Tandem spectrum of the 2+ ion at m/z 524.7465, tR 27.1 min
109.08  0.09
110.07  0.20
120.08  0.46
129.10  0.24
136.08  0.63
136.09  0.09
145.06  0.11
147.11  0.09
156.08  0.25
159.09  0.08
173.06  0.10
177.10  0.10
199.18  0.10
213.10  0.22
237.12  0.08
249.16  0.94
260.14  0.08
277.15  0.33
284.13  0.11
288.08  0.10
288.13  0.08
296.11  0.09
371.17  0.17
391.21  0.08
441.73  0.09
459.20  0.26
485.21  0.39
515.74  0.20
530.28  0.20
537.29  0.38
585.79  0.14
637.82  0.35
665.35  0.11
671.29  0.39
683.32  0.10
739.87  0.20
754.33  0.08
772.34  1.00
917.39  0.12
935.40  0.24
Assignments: y1 at 156.08 | y2 at 213.10 | y3 at 284.13 | y4 at 371.17 | y5 at 485.21 | y6 at 671.29 | y7 at 772.34 | y8 at 935.40 | b2 at 277.15 | y7-H2O at 754.33 | y8-H2O at 917.39 | y8-H2O++ at 459.20 | a2 at 249.16 | precursor-H2O++ at 515.74 | int. TW-CO at 260.14 | int. TW at 288.13 | Imm-H at 110.07 | Imm-Y at 136.08 | Imm-W at 159.09
Best hit: IYTWNSAGH
Probability correct: 99%
Competing matches: nothing close
PTMs: none
Elemental formula: C48H65N13O14
Mass error: +1.0 ppm
Observed mass: 1047.478 Da
Cleavage: one end was not made by the enzyme
Order not fixed by the main ion series: none

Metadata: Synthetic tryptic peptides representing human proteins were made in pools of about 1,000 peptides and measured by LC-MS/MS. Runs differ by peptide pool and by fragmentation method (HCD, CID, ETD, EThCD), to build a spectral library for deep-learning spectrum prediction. The sample: run type: standard; material: synthetic tryptic peptide pool. Fragment spectra were generated by HCD and measured on Orbitrap Fusion ETD. The peptides are synthetic standards.